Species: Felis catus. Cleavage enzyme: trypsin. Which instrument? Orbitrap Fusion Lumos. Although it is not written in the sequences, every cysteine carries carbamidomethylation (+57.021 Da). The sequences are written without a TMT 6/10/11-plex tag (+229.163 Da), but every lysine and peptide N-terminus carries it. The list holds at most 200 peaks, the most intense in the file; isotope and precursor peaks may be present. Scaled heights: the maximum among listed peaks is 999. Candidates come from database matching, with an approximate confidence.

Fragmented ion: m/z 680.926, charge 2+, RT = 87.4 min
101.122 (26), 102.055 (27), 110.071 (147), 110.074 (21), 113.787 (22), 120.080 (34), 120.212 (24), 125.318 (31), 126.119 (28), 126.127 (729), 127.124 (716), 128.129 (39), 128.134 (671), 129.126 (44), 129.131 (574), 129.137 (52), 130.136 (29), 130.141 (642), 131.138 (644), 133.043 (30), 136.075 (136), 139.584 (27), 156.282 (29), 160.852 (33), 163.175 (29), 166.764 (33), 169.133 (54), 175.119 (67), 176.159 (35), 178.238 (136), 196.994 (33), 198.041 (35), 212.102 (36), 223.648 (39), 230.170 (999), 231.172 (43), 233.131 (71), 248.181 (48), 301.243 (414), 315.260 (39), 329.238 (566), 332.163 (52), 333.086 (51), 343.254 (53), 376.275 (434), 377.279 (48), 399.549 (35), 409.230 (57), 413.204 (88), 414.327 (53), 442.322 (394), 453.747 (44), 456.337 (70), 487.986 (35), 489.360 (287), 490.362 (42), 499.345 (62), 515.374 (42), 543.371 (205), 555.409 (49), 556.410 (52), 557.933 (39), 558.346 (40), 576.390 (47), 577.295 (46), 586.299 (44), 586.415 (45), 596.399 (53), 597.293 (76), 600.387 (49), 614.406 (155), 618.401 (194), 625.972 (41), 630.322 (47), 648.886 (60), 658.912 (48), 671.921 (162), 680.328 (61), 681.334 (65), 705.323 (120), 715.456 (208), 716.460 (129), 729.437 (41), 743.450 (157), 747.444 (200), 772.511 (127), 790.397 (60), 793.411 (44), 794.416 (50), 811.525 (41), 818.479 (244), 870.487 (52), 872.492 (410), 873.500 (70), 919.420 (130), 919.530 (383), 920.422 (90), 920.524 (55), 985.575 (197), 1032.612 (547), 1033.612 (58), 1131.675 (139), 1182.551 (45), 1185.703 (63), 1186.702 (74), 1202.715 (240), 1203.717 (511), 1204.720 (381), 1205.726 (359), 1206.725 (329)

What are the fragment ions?
376.28: y1 | 489.36: y2 | 618.40: y3 | 747.44: y4 | 818.48: y5 | 919.53: y6 | 1032.61: y7 | 329.24: b1 | 442.32: b2 | 543.37: b3 | 614.41: b4 | 743.45: b5 | 872.49: b6 | 985.58: b7 | 600.39: y3-18 | 729.44: y4-18 | 596.40: b4-18 | 301.24: a1 | 414.33: a2 | 515.37: a3 | 586.42: a4 | 715.46: a5 | 671.92: p-18(2+) | 102.06: imm(E) | 230.17: cleaved tag | 126.12: tag reporter | 126.13: tag reporter | 127.12: tag reporter | 128.13: tag reporter | 128.13: tag reporter | 129.13: tag reporter | 129.13: tag reporter | 129.14: tag reporter | 130.14: tag reporter | 130.14: tag reporter | 131.14: tag reporter | 231.17: cleaved tag+i | 377.28: y1+i | 490.36: y2+i | 716.46: a5+i | 873.50: b6+i | 1033.61: y7+i

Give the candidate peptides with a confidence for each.
VLTAEELK, very strong, 99%

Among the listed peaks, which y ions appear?
y1, y2, y3, y4, y5, y6 and y7.